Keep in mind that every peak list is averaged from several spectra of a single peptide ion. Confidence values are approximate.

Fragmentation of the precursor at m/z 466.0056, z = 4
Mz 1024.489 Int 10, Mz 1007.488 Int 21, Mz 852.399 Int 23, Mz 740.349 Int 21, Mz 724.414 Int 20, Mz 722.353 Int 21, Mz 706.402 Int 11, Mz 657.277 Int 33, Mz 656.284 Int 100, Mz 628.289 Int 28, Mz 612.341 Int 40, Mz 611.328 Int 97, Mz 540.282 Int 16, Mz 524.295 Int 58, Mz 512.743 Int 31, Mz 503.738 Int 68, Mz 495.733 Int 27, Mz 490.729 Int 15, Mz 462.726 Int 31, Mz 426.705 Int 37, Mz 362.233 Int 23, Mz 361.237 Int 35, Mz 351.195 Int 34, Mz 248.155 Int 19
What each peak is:
- y2, 248.155
- y3, 361.237
- b7^2, 426.705
- b9-H2O^2, 503.738
- b9^2, 512.743
- y4, 524.295
- y5, 611.328
- y5 isotope, 612.341
- a5, 628.289
- b5, 656.284
- b5 isotope, 657.277
- y6-H2O, 706.402
- y6, 724.414
- b7, 852.399
- b9, 1024.489
Candidate sequences:
1. FHSFHPVATILSYLTK - confident
Monoisotopic mass: 1859.9934 Da; Organism: Zea mays

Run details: The sample derives from Zea mays. The fragmentation method was CID.